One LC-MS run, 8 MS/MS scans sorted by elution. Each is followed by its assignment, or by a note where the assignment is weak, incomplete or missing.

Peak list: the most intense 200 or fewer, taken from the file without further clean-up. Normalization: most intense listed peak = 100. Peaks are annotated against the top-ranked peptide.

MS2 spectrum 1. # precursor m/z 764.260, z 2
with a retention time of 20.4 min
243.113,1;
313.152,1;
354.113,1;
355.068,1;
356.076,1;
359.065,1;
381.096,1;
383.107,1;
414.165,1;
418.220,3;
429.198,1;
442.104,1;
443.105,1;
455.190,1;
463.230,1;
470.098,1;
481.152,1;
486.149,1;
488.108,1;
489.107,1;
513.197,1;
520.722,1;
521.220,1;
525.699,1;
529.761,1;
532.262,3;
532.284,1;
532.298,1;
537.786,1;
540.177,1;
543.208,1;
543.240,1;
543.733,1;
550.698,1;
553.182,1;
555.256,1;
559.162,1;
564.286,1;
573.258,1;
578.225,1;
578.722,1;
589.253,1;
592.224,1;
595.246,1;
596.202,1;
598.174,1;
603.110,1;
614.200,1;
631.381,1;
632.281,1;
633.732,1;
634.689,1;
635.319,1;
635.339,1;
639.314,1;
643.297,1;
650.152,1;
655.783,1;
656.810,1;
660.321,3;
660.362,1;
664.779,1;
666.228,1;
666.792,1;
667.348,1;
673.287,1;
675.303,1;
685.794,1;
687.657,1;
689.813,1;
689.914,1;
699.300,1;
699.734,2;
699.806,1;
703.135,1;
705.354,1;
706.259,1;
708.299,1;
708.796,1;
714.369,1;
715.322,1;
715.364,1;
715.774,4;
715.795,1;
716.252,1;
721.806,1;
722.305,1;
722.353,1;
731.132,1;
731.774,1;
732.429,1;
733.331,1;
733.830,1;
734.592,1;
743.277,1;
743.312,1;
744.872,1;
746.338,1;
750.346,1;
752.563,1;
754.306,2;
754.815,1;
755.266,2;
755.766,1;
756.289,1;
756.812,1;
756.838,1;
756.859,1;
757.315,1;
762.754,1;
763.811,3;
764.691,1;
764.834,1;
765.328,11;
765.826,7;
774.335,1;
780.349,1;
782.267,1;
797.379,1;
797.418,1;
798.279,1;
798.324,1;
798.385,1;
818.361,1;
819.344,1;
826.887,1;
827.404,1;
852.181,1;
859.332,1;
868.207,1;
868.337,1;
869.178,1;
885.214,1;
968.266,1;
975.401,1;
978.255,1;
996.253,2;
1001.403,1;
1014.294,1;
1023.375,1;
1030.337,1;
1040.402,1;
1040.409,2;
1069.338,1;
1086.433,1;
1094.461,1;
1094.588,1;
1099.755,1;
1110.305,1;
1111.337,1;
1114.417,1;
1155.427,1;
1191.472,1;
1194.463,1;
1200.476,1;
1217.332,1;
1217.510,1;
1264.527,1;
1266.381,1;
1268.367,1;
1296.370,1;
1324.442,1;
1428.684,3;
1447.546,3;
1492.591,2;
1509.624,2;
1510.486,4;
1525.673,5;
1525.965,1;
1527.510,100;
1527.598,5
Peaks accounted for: 418.220 = y3; 532.262 = y4; 660.321 = y5; 797.379 = y6; 1040.409 = y7; 1155.427 = y8; 578.225 = y8 2+; 699.734 = y9 2+; 488.108 = b3; 731.132 = b4; 868.207 = b5; 996.253 = b6; 1110.305 = b7; 1296.370 = b8; 643.297 = y5-NH3; 780.349 = y6-NH3; 1023.375 = y7-NH3; 355.068 = b2-H2O; 470.098 = b3-H2O; 978.255 = b6-H2O; 755.266 = parent-H2O 2+; 1527.510 = parent; 578.722 = y8 2+ M+1; 755.766 = parent-H2O 2+ M+1
First choice: [+42.0106]-SY[+79.9663]DY[+79.9663]HQNWGR (fairly high, 90%)
Modified residues: acetylation on the N-terminus, phosphorylation on Y2 and phosphorylation on Y4; Theoretical neutral mass: 1526.5017 Da; Observed mass: 1526.505 Da

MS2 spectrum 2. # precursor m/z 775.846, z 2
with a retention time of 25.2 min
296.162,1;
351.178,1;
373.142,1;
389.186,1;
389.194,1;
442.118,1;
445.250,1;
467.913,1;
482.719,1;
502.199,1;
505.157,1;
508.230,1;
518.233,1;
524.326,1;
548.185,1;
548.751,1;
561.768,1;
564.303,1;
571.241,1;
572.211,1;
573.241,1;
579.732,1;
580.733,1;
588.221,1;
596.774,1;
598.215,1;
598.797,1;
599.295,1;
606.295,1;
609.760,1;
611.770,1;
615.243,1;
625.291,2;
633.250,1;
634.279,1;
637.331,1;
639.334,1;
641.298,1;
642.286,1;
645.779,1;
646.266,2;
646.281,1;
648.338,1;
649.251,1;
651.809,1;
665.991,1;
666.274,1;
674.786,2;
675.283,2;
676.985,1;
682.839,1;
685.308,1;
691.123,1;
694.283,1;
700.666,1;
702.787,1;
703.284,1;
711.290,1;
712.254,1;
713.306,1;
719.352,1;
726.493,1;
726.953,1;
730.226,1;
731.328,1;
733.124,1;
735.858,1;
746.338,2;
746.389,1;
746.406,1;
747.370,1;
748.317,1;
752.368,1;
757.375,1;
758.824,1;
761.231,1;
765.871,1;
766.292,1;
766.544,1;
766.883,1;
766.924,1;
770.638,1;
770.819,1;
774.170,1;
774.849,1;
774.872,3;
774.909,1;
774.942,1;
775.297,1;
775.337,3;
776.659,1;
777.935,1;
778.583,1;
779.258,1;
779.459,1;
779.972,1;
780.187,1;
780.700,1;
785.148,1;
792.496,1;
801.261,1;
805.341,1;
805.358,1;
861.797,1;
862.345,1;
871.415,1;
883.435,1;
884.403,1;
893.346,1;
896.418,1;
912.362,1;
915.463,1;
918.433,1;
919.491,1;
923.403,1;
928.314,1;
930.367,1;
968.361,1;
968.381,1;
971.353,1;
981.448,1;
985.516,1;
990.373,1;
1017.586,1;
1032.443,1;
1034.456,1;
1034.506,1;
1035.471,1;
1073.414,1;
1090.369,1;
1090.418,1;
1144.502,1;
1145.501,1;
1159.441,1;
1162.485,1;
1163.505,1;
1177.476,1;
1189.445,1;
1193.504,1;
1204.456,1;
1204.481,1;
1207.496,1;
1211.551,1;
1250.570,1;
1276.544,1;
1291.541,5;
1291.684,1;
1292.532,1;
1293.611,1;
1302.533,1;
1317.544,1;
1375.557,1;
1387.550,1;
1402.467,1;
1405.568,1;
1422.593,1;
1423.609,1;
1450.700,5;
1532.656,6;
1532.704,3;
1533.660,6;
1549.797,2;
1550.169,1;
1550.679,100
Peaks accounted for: 805.341 = y6; 918.433 = y7; 1162.485 = y9; 1291.541 = y10; 646.266 = y10 2+; 1422.593 = y11; 389.186 = b3; 518.233 = b4; 633.250 = b5; 746.338 = b6; 1090.418 = b8; 1204.456 = b9; 1317.544 = b10; 702.787 = b11 2+; 508.230 = y8-H2O 2+; 1144.502 = y9-H2O; 573.241 = y9-NH3 2+; 1405.568 = y11-NH3; 703.284 = y11-NH3 2+; 615.243 = b5-H2O; 971.353 = b7-H2O; 1387.550 = b11-NH3; 694.283 = b11-NH3 2+; 1550.679 = parent; 1145.501 = y9-H2O M+1
First choice: KMEEDIY[+79.9663]TNLSK (medium, 70%); or KMEEDIYTNLS[+79.9663]K (very low, 15%); or KMEEDIYT[+79.9663]NLSK (very low, 5%)
Observed mass: 1549.677 Da

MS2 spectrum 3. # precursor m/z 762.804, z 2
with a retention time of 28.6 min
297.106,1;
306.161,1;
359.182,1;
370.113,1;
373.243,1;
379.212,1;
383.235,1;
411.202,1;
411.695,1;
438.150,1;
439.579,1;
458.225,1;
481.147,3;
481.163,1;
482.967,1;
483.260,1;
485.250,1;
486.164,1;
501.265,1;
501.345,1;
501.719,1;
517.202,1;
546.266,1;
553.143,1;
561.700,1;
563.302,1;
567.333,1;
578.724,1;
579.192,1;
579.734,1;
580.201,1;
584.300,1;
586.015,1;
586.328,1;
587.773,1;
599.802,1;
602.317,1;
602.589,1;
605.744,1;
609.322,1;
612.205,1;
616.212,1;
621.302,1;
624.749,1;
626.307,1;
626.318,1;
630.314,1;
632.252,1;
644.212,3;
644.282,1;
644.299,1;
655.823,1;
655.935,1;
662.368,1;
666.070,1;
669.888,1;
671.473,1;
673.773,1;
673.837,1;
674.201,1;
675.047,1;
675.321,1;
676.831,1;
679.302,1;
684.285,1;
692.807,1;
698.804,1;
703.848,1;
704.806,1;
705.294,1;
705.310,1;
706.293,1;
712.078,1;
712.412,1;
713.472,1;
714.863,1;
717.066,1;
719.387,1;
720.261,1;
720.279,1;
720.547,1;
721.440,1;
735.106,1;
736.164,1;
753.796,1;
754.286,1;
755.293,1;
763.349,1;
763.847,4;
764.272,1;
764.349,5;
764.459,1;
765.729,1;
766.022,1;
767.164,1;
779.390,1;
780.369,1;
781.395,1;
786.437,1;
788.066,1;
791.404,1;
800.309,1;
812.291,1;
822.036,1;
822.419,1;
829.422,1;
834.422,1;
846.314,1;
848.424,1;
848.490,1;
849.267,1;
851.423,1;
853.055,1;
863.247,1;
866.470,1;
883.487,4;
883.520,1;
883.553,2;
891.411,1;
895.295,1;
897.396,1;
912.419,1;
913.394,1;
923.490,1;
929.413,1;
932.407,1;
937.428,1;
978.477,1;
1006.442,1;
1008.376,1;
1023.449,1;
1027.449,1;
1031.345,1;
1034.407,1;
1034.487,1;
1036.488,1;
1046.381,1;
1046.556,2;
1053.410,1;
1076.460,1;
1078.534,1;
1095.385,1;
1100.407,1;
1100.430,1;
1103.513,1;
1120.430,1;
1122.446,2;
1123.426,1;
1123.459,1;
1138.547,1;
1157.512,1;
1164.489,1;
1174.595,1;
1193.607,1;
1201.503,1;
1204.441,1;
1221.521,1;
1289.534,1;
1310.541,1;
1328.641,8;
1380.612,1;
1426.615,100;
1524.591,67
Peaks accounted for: 306.161 = y2; 563.302 = y5; 662.368 = y6; 791.404 = y7; 848.424 = y8; 1034.487 = y10; 1201.503 = y11; 679.302 = y12 2+; 863.247 = b7; 546.266 = y5-NH3; 1103.513 = y11-H3PO4; 630.314 = y12-H3PO4 2+; 579.192 = b5-H3PO4; 1008.376 = b10-H3PO4; 753.796 = parent-H2O 2+; 754.286 = parent-NH3 2+; 1524.591 = parent
First choice: S[+79.9663]RS[+79.9663]GEGEVSGLMR (low, 55%); or anything else (low, 45%)
Observed mass: 1523.593 Da

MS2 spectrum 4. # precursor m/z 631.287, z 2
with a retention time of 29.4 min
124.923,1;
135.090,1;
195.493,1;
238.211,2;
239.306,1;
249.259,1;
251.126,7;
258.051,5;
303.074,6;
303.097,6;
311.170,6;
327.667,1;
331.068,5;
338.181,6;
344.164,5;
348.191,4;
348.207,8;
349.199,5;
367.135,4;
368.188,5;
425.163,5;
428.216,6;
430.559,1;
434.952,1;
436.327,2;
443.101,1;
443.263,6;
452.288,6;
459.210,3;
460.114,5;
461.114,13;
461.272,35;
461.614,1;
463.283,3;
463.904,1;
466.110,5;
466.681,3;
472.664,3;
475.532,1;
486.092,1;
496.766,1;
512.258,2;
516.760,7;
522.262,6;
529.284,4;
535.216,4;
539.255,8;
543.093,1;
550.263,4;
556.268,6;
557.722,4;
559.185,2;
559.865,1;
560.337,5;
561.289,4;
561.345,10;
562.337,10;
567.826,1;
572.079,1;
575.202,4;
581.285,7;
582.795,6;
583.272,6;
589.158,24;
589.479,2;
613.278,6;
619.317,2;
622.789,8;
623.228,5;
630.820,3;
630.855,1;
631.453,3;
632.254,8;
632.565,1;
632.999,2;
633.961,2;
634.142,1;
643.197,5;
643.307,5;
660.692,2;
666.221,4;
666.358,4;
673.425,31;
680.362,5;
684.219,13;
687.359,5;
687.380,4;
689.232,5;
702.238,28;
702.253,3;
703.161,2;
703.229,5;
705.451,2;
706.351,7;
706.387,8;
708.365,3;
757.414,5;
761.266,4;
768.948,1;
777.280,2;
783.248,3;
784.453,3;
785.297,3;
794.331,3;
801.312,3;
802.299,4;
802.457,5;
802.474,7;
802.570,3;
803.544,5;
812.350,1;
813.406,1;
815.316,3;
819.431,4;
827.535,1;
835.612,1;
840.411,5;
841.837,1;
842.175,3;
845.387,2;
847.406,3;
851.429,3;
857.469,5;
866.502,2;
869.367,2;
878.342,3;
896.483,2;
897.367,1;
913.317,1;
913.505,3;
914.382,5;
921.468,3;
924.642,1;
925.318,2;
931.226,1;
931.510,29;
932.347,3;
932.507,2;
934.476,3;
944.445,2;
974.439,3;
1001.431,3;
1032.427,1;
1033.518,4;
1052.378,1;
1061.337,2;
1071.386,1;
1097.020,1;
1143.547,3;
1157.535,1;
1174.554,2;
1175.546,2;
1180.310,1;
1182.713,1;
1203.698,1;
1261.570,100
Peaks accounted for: 348.191 = y3; 461.272 = y4; 560.337 = y5; 673.425 = y6; 802.474 = y7; 931.510 = y8; 1174.554 = y9; 331.068 = b2; 460.114 = b3; 589.158 = b4; 702.238 = b5; 801.312 = b6; 914.382 = b7; 1001.431 = b8; 443.263 = y4-H2O; 784.453 = y7-H2O; 913.505 = y8-H2O; 1157.535 = y9-NH3; 684.219 = b5-H2O; 303.074 = a2; 622.789 = parent-NH3 2+; 1261.570 = parent; 932.507 = y8 M+1
First choice: SY[+79.9663]EELVLSNK (high, 99%)
Modified residues: phosphorylation on Y2; Theoretical neutral mass: 1260.5639 Da; Observed mass: 1260.559 Da

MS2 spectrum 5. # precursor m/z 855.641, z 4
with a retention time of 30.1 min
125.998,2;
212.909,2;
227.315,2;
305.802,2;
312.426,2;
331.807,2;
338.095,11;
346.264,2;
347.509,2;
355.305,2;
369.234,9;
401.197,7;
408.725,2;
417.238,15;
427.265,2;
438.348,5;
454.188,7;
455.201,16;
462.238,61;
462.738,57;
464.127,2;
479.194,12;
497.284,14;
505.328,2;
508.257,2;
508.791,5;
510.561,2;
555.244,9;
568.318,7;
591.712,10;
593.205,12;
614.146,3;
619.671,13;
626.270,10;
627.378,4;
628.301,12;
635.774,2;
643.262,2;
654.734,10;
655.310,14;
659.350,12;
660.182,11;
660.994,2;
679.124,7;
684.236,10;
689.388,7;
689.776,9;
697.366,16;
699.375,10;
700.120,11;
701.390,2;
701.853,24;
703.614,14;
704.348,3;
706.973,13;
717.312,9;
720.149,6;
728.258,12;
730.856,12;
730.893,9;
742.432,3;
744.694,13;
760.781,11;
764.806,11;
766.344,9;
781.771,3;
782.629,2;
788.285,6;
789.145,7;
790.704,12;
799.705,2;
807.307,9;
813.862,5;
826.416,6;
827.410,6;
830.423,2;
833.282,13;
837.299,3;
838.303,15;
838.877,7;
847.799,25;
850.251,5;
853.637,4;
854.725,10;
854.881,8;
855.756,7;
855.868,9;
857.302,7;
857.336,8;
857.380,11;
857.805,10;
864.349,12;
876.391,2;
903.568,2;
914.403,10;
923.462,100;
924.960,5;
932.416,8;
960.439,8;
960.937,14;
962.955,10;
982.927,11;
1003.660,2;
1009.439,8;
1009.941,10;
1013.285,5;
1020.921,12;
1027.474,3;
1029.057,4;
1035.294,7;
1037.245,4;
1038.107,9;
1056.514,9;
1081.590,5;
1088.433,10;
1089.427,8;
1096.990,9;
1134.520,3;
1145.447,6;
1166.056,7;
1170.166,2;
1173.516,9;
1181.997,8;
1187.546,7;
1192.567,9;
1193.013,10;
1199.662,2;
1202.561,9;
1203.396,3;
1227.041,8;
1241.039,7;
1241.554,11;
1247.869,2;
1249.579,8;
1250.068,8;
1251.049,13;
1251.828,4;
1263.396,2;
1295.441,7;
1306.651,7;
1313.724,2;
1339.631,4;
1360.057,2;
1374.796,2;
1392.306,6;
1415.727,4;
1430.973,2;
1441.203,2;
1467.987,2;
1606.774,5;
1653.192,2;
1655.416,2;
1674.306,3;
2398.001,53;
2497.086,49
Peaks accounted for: 497.284 = y4; 568.318 = y5; 697.366 = y6; 826.416 = y7; 923.462 = y8; 462.238 = y8 2+; 701.853 = y13 2+; 1166.056 = y22 2+; 1009.439 = b20 2+; 2398.001 = b24; 2497.086 = b25; 454.188 = b5-H3PO4; 766.344 = b9-H3PO4; 960.439 = b20-H3PO4 2+; 555.244 = int. PEEAQ; 462.738 = y8 2+ M+1; 960.937 = b20-H3PO4 2+ M+1; 1009.941 = b20 2+ M+1
First choice: GTEPS[+79.9663]PGGTPQPSRPVS[+79.9663]PAGPPEGVPEEAQPPR (low, 45%); or GTEPSPGGT[+79.9663]PQPSRPVS[+79.9663]PAGPPEGVPEEAQPPR (very low, 20%); or GTEPS[+79.9663]PGGTPQPS[+79.9663]RPVSPAGPPEGVPEEAQPPR (very low, 10%); or GT[+79.9663]EPSPGGTPQPSRPVS[+79.9663]PAGPPEGVPEEAQPPR (very low, 5%); or anything else (very low, 20%)
Observed mass: 3418.535 Da

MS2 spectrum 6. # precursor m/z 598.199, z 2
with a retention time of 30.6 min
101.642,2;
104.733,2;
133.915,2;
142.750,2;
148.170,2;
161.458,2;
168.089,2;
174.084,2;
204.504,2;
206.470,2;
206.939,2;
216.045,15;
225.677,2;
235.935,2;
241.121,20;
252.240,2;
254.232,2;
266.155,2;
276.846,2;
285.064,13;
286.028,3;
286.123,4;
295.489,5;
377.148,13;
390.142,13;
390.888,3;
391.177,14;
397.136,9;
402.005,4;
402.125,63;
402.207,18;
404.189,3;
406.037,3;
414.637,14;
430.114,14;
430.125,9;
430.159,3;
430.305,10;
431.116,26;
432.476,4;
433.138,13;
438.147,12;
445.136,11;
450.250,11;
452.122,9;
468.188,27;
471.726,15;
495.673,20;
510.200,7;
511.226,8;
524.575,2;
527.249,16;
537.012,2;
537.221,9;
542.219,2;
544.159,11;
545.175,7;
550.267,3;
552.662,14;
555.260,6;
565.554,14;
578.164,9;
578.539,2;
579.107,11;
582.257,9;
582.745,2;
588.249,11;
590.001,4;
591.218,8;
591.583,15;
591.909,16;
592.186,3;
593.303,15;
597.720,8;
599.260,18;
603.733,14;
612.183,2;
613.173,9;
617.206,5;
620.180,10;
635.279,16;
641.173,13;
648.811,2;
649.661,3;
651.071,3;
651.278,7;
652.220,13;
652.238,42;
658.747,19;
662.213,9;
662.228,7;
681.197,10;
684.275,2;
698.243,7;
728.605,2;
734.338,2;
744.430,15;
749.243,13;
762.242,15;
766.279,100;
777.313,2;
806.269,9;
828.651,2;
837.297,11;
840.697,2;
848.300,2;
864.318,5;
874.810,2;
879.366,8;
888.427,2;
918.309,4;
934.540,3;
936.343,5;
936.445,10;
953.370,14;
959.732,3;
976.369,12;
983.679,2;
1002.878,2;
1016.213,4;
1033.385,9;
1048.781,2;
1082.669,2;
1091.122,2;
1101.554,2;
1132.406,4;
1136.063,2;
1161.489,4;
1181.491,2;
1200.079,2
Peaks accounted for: 390.142 = y2; 652.238 = y4; 766.279 = y5; 430.114 = b2; 544.159 = b3; 641.173 = b4-H2O; 216.045 = a1; 402.125 = a2; 377.148 = int. NDF
First choice: Y[+79.9663]WNDFY[+79.9663]K (high, 99%)
Modified residues: phosphorylation on Y1 and phosphorylation on Y6; Theoretical neutral mass: 1194.3824 Da; Observed mass: 1194.383 Da

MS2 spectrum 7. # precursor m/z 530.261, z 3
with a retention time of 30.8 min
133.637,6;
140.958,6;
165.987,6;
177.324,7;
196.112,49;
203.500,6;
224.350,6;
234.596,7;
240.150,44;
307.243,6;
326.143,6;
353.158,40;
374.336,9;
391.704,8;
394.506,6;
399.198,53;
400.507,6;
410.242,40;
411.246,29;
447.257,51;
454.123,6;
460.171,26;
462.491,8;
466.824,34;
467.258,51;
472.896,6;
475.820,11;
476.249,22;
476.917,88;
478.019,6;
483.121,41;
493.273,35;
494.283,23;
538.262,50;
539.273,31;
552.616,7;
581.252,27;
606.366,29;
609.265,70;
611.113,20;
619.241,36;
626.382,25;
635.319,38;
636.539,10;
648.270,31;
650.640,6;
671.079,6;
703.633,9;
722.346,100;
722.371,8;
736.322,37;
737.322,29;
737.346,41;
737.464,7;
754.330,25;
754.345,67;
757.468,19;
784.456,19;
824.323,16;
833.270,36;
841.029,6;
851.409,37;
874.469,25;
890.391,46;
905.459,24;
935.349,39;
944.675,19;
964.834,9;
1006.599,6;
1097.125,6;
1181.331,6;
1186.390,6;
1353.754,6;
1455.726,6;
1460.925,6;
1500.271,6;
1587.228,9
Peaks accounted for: 609.265 = y5; 722.346 = y6; 538.262 = b5; 754.330 = b7; 410.242 = y4-H3PO4; 353.158 = y6-NH3 2+; 737.464 = y7-H3PO4; 736.322 = b7-H2O; 737.322 = b7-H2O M+1
First choice: HLAESESLLTS[+79.9663]PPK (fairly high, 85%); or anything else (very low, 15%)
Modified residues: phosphorylation on S11; Theoretical neutral mass: 1587.7546 Da; Observed mass: 1587.761 Da

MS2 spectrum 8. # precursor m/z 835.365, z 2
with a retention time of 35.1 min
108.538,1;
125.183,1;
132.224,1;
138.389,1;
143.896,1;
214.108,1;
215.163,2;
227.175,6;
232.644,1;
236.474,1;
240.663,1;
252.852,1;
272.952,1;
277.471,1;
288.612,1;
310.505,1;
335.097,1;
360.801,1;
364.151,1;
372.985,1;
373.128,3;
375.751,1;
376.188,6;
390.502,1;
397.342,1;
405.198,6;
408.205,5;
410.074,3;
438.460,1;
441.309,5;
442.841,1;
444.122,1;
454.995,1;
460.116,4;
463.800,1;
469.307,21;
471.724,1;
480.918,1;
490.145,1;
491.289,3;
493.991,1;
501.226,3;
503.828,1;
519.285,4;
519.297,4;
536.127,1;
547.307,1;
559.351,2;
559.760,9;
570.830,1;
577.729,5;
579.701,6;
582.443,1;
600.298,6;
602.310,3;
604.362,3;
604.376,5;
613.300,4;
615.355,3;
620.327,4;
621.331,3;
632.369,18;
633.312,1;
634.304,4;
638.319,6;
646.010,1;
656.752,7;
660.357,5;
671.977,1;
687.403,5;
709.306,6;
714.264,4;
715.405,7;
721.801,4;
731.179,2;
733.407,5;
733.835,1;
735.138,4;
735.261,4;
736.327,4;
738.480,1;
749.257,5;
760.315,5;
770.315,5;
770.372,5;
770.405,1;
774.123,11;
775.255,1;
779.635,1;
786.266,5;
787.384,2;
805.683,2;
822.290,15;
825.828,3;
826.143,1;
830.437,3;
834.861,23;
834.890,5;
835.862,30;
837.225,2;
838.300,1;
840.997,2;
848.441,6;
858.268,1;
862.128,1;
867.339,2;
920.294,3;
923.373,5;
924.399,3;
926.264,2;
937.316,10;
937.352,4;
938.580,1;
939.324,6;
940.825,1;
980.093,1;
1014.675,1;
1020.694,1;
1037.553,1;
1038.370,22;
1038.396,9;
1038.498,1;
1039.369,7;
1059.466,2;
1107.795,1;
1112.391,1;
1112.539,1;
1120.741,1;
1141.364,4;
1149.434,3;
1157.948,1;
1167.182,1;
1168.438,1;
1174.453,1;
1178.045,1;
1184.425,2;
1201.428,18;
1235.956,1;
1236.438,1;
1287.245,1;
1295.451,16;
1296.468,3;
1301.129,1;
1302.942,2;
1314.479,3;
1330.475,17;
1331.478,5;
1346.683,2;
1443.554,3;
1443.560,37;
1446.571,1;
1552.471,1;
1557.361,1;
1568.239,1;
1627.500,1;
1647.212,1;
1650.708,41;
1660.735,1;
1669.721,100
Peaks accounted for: 405.198 = y3; 735.261 = y5; 822.290 = y6; 937.316 = y7; 1038.370 = y8; 1201.428 = y9; 1330.475 = y10; 1443.554 = y11; 227.175 = b2; 469.307 = b4; 632.369 = b5; 733.407 = b6; 848.441 = b7; 920.294 = y7-NH3; 770.315 = y12-NH3 2+; 715.405 = b6-H2O; 830.437 = b7-H2O; 441.309 = a4; 1669.721 = parent; 519.285 = int. LLEY; 1039.369 = y8 M+1; 1331.478 = y10 M+1
First choice: LLLEYTDSSY[+79.9663]EEK (high, 99%)
Modified residues: phosphorylation on Y10; Theoretical neutral mass: 1668.7172 Da; Observed mass: 1668.715 Da

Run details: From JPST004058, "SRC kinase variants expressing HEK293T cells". The biological source of the sample is Homo sapiens. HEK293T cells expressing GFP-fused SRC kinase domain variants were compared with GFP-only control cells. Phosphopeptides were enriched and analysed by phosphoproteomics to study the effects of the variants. The peptides result from digestion with trypsin.